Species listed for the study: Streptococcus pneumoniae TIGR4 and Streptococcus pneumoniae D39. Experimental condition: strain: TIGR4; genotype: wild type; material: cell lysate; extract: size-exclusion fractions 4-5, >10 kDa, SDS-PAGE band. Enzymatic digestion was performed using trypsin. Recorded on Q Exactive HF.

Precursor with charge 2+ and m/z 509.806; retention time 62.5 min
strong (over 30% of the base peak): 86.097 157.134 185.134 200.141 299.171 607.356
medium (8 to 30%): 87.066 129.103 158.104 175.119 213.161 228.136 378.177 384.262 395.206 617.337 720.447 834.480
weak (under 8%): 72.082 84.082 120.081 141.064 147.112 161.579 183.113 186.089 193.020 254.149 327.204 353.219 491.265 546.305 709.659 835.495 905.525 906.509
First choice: LANIVIGYR, 0.99
Modified residues: none; Calculated monoisotopic mass: 1017.5971 Da; Intensity explained: 70%; Protein: Formate--tetrahydrofolate ligase (fhs, Q04K90); Location: 219-227; Taxon: Streptococcus pneumoniae; Neutral mass: 1017.597 Da; Order taken from the database: V5-I6, G7-Y8
Ions assigned: immonium V at 72.082, immonium L/I at 86.097, a2 at 157.134, y1 at 175.119, internal AN at 186.089, internal NI-CO at 200.141, internal IV at 213.161, internal NI at 228.136, b3 at 299.171, internal NIV at 327.204, y3-NH3 at 378.177, y3 at 395.206, y4-NH3 at 491.265, y5 at 607.356, y6 at 720.447, y7 at 834.480, y8 at 905.525